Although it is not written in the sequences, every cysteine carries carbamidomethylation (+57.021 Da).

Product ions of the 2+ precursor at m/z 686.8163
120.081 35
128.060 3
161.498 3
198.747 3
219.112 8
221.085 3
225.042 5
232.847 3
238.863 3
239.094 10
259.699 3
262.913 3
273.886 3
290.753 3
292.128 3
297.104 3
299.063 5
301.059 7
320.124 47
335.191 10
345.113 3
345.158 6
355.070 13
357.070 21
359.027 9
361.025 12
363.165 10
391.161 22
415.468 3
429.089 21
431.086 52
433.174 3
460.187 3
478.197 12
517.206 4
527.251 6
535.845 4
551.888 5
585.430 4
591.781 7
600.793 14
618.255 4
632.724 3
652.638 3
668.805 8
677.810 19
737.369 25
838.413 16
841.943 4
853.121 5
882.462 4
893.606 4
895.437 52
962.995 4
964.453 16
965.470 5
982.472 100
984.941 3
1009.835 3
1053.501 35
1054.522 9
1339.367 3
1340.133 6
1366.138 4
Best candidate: GDFASGTSSK[Succinyl]STK - likely, 70% or GDFASGTSSKSTK[Succinyl] - unlikely, 30%
The fragments leave the site open.
Species: Saccharomyces cerevisiae | Measured neutral mass: 1371.618 Da
Explained peaks (first sequence): 335.19: y3, 737.37: y6, 838.41: y7, 895.44: y8, 982.47: y9, 1053.50: y10, 527.25: y10^2+, 600.79: y11^2+, 320.12: b3, 391.16: b4, 478.20: b5, 964.45: y9-18, 591.78: y11-18^2+, 460.19: b5-18, 517.21: b6-18, 618.26: b7-18, 292.13: a3, 363.17: a4, 677.81: precursor-18^2+, 219.11: int. FA, 120.08: imm(F)

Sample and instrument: Sample: Saccharomyces cerevisiae. Sample details: material: mitochondria (mitoplasts); genotype: wild type; extract: anti-succinyllysine enrichment. Digestion: trypsin. The fragmentation method was HCD, and the measurements were made on LTQ Orbitrap Elite.